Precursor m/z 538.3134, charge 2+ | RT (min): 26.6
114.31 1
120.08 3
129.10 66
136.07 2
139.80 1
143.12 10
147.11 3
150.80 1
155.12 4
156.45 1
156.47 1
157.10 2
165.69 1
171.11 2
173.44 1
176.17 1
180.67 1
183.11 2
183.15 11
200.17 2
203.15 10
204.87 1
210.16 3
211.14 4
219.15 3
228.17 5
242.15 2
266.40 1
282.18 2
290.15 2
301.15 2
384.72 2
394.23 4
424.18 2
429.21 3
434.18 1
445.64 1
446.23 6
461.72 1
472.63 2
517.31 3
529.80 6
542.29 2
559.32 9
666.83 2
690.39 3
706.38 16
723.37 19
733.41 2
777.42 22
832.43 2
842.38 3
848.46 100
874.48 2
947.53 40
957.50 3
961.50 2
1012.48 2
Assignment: KVAAFLQDR[+28.0313]
Est. probability: 90%
Mods: dimethylation on R9
Elemental formula: C49H82N14O13
Calculated monoisotopic mass: 1074.6186 Da
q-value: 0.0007
Source protein: NADH-quinone oxidoreductase subunit H (nuoH, A5FKK0)
Protein positions: 33-41
Taxon: Flavobacterium johnsoniae
Residues the ladder does not order: Q7-D8
Assignments: y1 203.15 | y3 446.23 | y4 559.32 | y5 706.38 | y6 777.42 | y7 848.46 | y8 947.53 | b2 228.17 | b5 517.31 | y2-NH3 301.15 | y3-NH3 429.21 | y4-NH3 542.29 | b2-H2O 210.16 | b2-NH3 211.14 | b3-NH3 282.18 | a2 200.17 | p-NH3++ 529.80 | VA-CO internal 143.12 | VA internal 171.11 | LQ internal 242.15 | AAF internal 290.15 | imm F 120.08

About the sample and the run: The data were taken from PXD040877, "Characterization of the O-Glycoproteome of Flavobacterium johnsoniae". Biological source: Flavobacterium johnsoniae UW101. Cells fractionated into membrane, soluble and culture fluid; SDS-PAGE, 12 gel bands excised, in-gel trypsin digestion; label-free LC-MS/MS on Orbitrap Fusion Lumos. Experimental condition: strain: UW101; material: soluble fraction; extract: SDS-PAGE gel bands, trypsin digest. The peptides come from proteins digested with trypsin. Mass spectrometer used: Orbitrap Fusion Lumos.